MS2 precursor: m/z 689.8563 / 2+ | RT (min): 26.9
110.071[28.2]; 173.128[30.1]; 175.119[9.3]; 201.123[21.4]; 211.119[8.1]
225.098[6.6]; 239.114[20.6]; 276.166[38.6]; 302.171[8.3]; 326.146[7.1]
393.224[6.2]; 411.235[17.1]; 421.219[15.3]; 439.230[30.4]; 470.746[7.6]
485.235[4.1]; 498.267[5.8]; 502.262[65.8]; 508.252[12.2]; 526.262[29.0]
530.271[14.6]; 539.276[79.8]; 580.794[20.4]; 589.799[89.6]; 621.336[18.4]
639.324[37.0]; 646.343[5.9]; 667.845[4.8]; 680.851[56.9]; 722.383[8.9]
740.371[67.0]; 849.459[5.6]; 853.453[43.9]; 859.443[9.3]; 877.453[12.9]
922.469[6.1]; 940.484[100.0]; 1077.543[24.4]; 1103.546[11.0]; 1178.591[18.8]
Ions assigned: 175.119 [y1] | 276.166 [y2] | 502.262 [y4] | 639.324 [y5] | 740.371 [y6] | 853.453 [y7] | 940.484 [y8] | 470.746 [y8++] | 1077.543 [y9] | 539.276 [y9++] | 1178.591 [y10] | 589.799 [y10++] | 646.343 [y11++] | 201.123 [b2] | 302.171 [b3] | 439.230 [b4] | 526.262 [b5] | 877.453 [b8] | 1103.546 [b10] | 485.235 [y4-NH3] | 922.469 [y8-H2O] | 530.271 [y9-H2O++] | 580.794 [y10-H2O++] | 421.219 [b4-H2O] | 508.252 [b5-H2O] | 621.336 [b6-H2O] | 722.383 [b7-H2O] | 859.443 [b8-H2O] | 173.128 [a2] | 411.235 [a4] | 498.267 [a5] | 849.459 [a8] | 680.851 [precursor-H2O++] | 211.119 [int(TH-CO)] | 225.098 [int(HS)] | 239.114 [int(TH)] | 326.146 [int(THS)] | 110.071 [immonium H]
Peptide candidates:
1. SITHSITHPETR (prob. 0.99)
Modified residues: none | Molecular formula: C58H95N19O20 | Calculated monoisotopic mass: 1377.7001 Da | Error: -1.5 ppm | Share of listed intensity explained: 99% | Backbone bonds with an ion: 10 of 11 | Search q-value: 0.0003 | Precursor neutral mass: 1377.698 Da

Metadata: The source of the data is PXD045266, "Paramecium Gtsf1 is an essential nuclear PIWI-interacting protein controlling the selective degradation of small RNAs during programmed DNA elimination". This one is from Paramecium triaurelia. Recorded for this sample: strain: 51; material: whole cells; time: about 1.5 h before onset of autogamy; extract: anti-FLAG immunoprecipitation. Protease used: trypsin. MS/MS acquired on LTQ Orbitrap Elite.